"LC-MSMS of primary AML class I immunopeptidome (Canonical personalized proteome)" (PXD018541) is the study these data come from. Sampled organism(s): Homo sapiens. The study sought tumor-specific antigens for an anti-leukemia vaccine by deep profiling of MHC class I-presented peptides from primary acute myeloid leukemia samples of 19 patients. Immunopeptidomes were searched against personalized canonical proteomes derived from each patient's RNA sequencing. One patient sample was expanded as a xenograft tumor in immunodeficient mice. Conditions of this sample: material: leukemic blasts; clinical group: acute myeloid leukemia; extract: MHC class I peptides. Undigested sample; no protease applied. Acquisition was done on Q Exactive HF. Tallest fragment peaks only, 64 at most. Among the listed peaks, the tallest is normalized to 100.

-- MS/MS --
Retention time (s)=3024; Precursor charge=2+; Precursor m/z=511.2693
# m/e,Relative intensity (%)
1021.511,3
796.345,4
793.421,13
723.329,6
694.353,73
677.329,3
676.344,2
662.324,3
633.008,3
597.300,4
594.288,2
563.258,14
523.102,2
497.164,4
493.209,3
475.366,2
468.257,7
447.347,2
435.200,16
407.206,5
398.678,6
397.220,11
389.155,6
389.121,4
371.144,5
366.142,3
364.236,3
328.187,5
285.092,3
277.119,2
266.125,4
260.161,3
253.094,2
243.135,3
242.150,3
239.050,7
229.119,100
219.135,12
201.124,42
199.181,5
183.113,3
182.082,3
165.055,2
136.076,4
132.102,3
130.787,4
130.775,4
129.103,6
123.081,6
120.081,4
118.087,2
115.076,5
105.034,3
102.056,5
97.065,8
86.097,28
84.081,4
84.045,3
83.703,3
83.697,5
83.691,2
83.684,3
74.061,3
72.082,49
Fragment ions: 132.102: y1 +L, 260.161: y2 +Q, 397.220: y3 +H, 468.257: y4 +A, 597.300: y5 +E, 694.353: y6 +P, 793.421: y7 +V, 229.119: b2 +VE, 328.187: b3 +V, 242.150: y2-H2O, 243.135: y2-NH3, 676.344: y6-H2O, 677.329: y6-NH3, 201.124: a2, 266.125: int HQ, 435.200: int PEAH, 563.258: int PEAHQ, 72.082: V immonium, 84.045: E-H2O immonium, 86.097: L/I immonium, 102.056: E immonium
Proposed sequence: VEVPEAHQL
Assignment confidence: almost certain
Close rivals: none found
Modified residues: none
Chemical formula: C45H72N12O15
Mass error: +0.0 ppm
Intensity explained: 70%
Backbone bonds with an ion: 7 of 8
Source protein: Lysine-specific demethylase 5D (KDM5D, Q9BY66)
Location: 900-908
Protein's organism: Homo sapiens
Order not shown by the fragments: V1-E2